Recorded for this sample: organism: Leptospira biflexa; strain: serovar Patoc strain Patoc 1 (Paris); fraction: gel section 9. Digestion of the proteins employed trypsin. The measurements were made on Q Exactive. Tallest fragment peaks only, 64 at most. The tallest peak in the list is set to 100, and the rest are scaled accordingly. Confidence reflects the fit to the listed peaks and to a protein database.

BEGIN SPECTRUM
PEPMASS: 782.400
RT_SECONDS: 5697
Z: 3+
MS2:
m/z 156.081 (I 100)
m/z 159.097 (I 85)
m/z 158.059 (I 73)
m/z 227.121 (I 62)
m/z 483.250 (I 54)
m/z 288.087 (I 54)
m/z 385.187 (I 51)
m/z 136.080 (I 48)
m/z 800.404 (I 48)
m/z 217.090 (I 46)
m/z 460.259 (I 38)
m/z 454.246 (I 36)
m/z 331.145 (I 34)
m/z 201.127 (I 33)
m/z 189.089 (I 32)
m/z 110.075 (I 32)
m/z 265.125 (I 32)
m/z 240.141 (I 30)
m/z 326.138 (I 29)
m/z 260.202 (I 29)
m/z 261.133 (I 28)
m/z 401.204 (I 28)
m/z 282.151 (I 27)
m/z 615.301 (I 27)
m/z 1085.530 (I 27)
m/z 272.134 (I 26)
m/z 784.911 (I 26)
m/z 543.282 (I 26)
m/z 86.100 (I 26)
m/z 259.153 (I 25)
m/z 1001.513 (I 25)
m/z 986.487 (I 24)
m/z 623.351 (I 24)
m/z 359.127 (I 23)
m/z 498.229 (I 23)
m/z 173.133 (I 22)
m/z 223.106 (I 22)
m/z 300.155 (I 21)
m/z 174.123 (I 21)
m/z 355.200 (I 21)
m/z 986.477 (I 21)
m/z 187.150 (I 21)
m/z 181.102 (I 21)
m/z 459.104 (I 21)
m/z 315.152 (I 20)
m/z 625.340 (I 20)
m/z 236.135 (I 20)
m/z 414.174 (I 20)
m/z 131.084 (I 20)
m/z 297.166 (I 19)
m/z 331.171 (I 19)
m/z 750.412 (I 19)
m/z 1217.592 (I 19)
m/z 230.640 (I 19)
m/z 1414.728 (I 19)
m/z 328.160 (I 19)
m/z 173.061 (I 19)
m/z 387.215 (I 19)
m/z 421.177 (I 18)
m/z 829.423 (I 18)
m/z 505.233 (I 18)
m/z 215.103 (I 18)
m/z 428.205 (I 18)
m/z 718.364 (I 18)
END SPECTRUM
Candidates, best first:
1. SELAARPAEYELTYQELFSK [60%]
Observed mass: 2344.178 Da
Interpreted peaks:
a2 189.09
b2 217.09
b4 401.20
b5-H2O 454.25
y5 623.35
b11 1217.59
b13-NH3 1414.73